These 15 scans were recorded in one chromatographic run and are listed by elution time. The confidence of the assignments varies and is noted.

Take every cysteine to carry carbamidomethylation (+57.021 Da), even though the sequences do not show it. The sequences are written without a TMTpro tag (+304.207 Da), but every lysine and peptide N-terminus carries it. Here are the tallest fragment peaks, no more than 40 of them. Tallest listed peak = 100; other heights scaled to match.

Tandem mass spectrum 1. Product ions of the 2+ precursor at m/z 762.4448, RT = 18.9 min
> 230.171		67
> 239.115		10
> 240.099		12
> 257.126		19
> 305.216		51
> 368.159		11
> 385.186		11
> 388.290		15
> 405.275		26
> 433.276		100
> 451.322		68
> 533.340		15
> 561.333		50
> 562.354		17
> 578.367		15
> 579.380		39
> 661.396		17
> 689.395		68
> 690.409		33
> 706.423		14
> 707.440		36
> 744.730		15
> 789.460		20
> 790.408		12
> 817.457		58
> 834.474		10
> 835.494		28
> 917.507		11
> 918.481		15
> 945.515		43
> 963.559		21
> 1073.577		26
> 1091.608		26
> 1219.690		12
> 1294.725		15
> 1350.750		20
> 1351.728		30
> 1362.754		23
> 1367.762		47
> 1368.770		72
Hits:
1. QQQQQQK (prob. 99%)
PTMs: only the fixed ones; Chemical formula: C52[13C]14H112N16[15N]4O20; Cleavages seen: 6 of 6; Residues the ladder does not order: none
Peak identities: b1 at 433.276, b3 at 689.395, y1 at 451.322, b4 at 817.457, whole tag at 305.216, b2 at 561.333, b5 at 945.515, y2 at 579.380, y3 at 707.440, y3-NH3 at 690.409, y4 at 835.494, a1 at 405.275, b6 at 1073.577, y6 at 1091.608, y5 at 963.559, a4 at 789.460, int(QQ) at 257.126, a3 at 661.396, y2-NH3 at 562.354, a2 at 533.340, int(QQQ) at 385.186

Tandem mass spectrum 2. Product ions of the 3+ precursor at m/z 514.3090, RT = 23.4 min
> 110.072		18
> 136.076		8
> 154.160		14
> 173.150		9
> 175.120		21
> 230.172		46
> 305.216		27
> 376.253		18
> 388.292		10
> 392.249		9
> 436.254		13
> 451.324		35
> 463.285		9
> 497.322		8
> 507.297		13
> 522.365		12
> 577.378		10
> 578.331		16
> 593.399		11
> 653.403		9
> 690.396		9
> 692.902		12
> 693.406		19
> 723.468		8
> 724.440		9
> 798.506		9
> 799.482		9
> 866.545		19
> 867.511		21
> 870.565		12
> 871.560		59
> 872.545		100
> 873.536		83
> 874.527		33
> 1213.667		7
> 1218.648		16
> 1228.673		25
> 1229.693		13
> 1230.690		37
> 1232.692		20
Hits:
1. KQQMLER (prob. 50%)
2. SAREKGER (prob. 5%)
More than one sequence is compatible with the scan.
Peak identities for the first candidate: whole tag at 305.216, y1 at 175.120, b3 2+ at 497.322

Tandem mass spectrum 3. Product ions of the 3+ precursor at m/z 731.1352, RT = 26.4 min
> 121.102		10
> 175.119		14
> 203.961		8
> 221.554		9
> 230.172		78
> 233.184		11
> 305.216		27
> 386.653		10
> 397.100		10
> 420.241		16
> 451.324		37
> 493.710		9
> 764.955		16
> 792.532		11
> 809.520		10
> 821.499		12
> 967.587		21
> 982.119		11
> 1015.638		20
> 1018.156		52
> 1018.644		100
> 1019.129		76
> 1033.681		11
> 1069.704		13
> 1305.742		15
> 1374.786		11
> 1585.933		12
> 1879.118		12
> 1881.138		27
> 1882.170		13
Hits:
1. DKDKELVK (prob. 90%)
PTMs: only the fixed ones; Chemical formula: C74[13C]28H175N15[15N]8O27; Cleavages seen: 5 of 7; Residues the ladder does not order: K2-D3, K4-E5
Peak identities: y1 at 451.324, whole tag at 305.216, b3 at 967.587, b5 2+ at 764.955, b1 at 420.241, b6 2+ at 821.499

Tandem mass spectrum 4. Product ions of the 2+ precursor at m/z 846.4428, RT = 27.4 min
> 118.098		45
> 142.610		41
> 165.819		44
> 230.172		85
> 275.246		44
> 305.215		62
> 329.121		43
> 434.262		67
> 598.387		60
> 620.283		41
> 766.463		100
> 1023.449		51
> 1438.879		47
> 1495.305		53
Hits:
1. EESGSGGDAFK (prob. 90%)
PTMs: only the fixed ones; Chemical formula: C60[13C]14H116N14[15N]4O26; Cleavages seen: 3 of 10; Residues the ladder does not order: E2-D8, F10-K11
Peak identities: b1 at 434.262, whole tag at 305.215, y2 at 598.387, b8 at 1023.449

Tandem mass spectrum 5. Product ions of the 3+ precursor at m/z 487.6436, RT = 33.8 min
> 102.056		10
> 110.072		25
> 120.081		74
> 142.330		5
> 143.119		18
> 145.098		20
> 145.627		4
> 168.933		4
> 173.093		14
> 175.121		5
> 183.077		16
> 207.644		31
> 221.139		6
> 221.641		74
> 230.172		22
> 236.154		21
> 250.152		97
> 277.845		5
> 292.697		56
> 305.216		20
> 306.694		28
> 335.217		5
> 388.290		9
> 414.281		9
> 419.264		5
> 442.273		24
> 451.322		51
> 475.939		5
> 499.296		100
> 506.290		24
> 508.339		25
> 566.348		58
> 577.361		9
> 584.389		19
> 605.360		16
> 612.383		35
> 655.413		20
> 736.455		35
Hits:
1. HGLLGIDK (prob. 99%)
PTMs: only the fixed ones; Chemical formula: C54[13C]14H115N13[15N]4O17; Cleavages seen: 6 of 7; Residues the ladder does not order: G5-I6
Peak identities: b2 at 499.296, b2 2+ at 250.152, b1 2+ at 221.641, y2 at 566.348, y1 at 451.322, y4 at 736.455, b3 at 612.383, b3 2+ at 306.694, Imm-H at 110.072, b1 at 442.273, whole tag at 305.216, a3 at 584.389, a1 at 414.281

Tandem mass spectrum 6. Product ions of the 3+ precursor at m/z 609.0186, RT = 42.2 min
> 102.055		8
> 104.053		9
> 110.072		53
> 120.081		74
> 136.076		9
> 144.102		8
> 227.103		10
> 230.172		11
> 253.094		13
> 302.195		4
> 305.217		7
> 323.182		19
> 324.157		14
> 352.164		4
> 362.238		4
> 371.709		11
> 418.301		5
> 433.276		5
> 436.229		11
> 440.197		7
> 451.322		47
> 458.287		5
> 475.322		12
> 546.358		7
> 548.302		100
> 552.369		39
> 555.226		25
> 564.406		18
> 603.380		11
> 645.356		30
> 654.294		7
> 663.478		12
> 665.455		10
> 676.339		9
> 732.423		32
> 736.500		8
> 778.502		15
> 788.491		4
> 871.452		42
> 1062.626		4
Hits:
1. GADPPEFAALTK (prob. 99%)
PTMs: only the fixed ones; Chemical formula: C71[13C]14H135N15[15N]4O24; Cleavages seen: 9 of 11; Residues the ladder does not order: P5-E6, F7-A8
Peak identities: b3 at 548.302, Imm-F at 120.081, y1 at 451.322, b6 at 871.452, y2 at 552.369, b4 at 645.356, int(PPE) at 324.157, int(PE) at 227.103, y3 at 665.455, y4 at 736.500, Imm-E at 102.055, whole tag at 305.217, b2 at 433.276, b1 at 362.238

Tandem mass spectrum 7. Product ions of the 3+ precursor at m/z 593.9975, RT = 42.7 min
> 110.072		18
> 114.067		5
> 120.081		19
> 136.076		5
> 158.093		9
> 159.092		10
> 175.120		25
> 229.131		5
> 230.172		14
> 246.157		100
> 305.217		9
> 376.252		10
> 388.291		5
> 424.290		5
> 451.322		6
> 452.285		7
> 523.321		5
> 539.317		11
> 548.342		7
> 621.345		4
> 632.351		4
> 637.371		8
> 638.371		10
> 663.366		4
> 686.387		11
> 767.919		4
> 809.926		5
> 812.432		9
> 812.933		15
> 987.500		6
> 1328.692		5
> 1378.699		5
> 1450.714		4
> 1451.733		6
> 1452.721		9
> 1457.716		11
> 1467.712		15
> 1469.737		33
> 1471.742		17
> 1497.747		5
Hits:
1. FSFWDKDAR (prob. 99%)
PTMs: only the fixed ones; Chemical formula: C71[13C]14H124N16[15N]4O21; Cleavages seen: 6 of 8; Residues the ladder does not order: W4-D5, K6-D7
Peak identities: y2 at 246.157, y1 at 175.120, Imm-F at 120.081, b2 at 539.317, b3 at 686.387, Imm-W at 159.092, whole tag at 305.217, y1-NH3 at 158.093, b1 at 452.285, int(DK) at 548.342, b5 at 987.500, y8 at 1328.692, y2-NH3 at 229.131, a1 at 424.290, y7 2+ at 621.345, int(DKD) at 663.366, b7 2+ at 767.919

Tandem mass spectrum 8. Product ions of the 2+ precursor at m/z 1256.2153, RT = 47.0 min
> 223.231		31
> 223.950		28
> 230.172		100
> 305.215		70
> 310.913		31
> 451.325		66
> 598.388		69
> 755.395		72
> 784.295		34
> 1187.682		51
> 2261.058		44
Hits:
1. TSFDKPDQMAALFK (prob. 90%)
PTMs: only the fixed ones; Chemical formula: C96[13C]21H186N20[15N]6O31S; Cleavages seen: 4 of 13; Residues the ladder does not order: T1-D4, P6-L12
Peak identities: b4 at 755.395, whole tag at 305.215, y2 at 598.388, y1 at 451.325, b5 at 1187.682

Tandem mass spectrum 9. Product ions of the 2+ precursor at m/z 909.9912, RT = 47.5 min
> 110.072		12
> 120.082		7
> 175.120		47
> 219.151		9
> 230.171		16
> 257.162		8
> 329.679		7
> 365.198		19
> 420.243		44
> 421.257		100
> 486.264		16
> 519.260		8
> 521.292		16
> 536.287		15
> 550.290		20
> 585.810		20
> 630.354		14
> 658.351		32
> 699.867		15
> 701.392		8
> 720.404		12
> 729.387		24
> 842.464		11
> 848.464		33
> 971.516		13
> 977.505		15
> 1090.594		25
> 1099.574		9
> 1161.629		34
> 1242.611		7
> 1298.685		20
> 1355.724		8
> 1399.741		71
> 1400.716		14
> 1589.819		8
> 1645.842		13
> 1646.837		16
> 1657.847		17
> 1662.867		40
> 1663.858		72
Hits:
1. DTHALEQALDFVR (prob. 99%)
PTMs: only the fixed ones; Chemical formula: C74[13C]7H128N20[15N]2O25; Cleavages seen: 11 of 12; Residues the ladder does not order: F11-V12
Peak identities: y3 at 421.257, y12 at 1399.741, y1 at 175.120, b1 at 420.243, y10 at 1161.629, y7 at 848.464, b3 at 658.351, y9 at 1090.594, b4 at 729.387, y11 at 1298.685, b8 2+ at 585.810, b7 2+ at 550.290, b2 at 521.292, b6 2+ at 486.264, y8 at 977.505, b10 2+ at 699.867, y4 at 536.287, a3 at 630.354, b6 at 971.516, y6 at 720.404, Imm-H at 110.072, b5 at 842.464, b7 at 1099.574, a4 at 701.392, y4-NH3 at 519.260, y2-NH3 at 257.162, Imm-F at 120.082

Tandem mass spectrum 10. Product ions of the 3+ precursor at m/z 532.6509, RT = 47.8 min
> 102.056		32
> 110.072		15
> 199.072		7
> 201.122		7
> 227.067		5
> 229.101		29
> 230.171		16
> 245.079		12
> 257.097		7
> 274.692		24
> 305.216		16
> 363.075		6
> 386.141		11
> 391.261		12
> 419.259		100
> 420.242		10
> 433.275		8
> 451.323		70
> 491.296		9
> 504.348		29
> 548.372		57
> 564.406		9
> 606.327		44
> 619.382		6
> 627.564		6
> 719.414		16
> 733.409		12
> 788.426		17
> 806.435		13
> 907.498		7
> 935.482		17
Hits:
1. WDLSELPK (prob. 99%)
PTMs: only the fixed ones; Chemical formula: C62[13C]14H120N12[15N]4O20; Cleavages seen: 7 of 7; Residues the ladder does not order: none
Peak identities: y1 at 451.323, y2 at 548.372, b2 at 606.327, Imm-E at 102.056, y2 2+ at 274.692, b4-H2O at 788.426, b5 at 935.482, whole tag at 305.216, b3 at 719.414, b4 at 806.435, b1 at 491.296, int(LS) at 201.122

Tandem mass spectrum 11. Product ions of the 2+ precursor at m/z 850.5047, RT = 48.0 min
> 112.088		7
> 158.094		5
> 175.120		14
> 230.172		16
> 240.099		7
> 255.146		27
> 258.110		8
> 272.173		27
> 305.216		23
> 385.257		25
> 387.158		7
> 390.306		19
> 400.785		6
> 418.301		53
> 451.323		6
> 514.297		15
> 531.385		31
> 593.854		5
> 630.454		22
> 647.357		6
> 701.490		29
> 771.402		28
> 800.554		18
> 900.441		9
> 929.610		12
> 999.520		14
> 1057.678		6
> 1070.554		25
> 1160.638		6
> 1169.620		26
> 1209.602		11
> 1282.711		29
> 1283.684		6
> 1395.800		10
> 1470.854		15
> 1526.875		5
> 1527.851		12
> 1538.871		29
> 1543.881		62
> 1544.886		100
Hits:
1. LIVAVEQEEIPR (prob. 99%)
PTMs: only the fixed ones; Chemical formula: C70[13C]7H131N17[15N]2O23; Cleavages seen: 10 of 11; Residues the ladder does not order: Q7-E8
Peak identities: b1 at 418.301, b2 at 531.385, b4 at 701.490, y11 at 1282.711, y6 at 771.402, y2-NH3 at 255.146, y2 at 272.173, y10 at 1169.620, y9 at 1070.554, y3 at 385.257, whole tag at 305.216, b3 at 630.454, a1 at 390.306, b5 at 800.554, y4 at 514.297, y8 at 999.520, y1 at 175.120, b6 at 929.610, y7 at 900.441, int(EQ) at 258.110, int(EQ-H2O) at 240.099, Imm-R-NH3 at 112.088, y1-NH3 at 158.094

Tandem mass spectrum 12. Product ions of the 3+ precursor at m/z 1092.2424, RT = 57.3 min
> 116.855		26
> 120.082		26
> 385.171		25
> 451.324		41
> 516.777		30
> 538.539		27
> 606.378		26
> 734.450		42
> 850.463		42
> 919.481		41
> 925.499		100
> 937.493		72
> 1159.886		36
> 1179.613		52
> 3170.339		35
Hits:
1. TISEDSIEVLSTCPSEALIPDDFK (prob. 90%)
PTMs: only the fixed ones; Chemical formula: C131[13C]14H234N28[15N]4O50S; Cleavages seen: 6 of 23; Residues the ladder does not order: T1-S3, E4-D5, I7-E8, V9-I19, P20-F23
Peak identities: y5 at 925.499, b6 at 937.493, b8 at 1179.613, b5 at 850.463, y1 at 451.324, b6-H2O at 919.481, Imm-F at 120.082, b3 at 606.378, int(PSEA) at 385.171

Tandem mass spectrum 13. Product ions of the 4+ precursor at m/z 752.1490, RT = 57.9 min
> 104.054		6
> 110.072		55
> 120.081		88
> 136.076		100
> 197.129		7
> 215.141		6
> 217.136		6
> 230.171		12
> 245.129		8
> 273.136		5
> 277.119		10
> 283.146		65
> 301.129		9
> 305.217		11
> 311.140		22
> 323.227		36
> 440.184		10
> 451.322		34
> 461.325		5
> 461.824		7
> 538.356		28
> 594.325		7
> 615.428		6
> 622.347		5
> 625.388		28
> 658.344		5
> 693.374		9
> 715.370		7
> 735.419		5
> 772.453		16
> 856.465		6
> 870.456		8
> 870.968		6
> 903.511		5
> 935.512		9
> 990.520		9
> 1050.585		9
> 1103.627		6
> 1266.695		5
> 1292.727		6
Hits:
1. YFEITSEAPFLHYLSMFSSK (prob. 90%)
PTMs: only the fixed ones; Chemical formula: C130[13C]14H211N25[15N]4O38S; Cleavages seen: 8 of 19; Residues the ladder does not order: Y1-H12
Peak identities: Imm-Y at 136.076, Imm-F at 120.081, Imm-H at 110.072, y1 at 451.322, y2 at 538.356, y3 at 625.388, y4 at 772.453, whole tag at 305.217, int(FE) at 277.119, y9-H2O 2+ at 693.374, y6 at 990.520, int(HY) at 301.129, b12 2+ at 870.456, int(PF) at 245.129, int(IT-H2O) at 197.129, int(IT) at 215.141, Imm-M at 104.054, int(PF-CO) at 217.136, y7 at 1103.627, y5 at 903.511, int(HY-CO) at 273.136, y8 at 1266.695

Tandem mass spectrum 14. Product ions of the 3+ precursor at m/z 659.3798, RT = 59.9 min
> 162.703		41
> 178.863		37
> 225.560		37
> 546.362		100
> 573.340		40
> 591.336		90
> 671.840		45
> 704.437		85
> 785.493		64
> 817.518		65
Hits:
1. TQGLLCDVVILVEGR (prob. 90%)
PTMs: only the fixed ones; Chemical formula: C80[13C]7H151N21[15N]2O26S; Cleavages seen: 5 of 14; Residues the ladder does not order: T1-G3, C6-V8, V9-I10, L11-R15
Peak identities: b3 at 591.336, b4 at 704.437, b5 at 817.518, y7 at 785.493, y5 at 573.340

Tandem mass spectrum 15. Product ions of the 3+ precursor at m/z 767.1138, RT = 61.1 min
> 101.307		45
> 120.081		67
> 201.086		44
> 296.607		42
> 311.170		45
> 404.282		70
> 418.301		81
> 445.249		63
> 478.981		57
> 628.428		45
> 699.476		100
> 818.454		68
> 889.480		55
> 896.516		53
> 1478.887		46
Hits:
1. LPLAVQEELLSLVQEASR (prob. 60%)
Peak identities: b4 at 699.476, b1 at 418.301, y8 at 889.480

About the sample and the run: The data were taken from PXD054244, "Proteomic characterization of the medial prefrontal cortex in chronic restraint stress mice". The sample derives from Mus musculus. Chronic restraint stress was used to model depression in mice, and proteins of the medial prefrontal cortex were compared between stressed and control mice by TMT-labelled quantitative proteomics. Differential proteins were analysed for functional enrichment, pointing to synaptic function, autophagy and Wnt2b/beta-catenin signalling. For digestion, trypsin was used. Spectra from Orbitrap Fusion Lumos.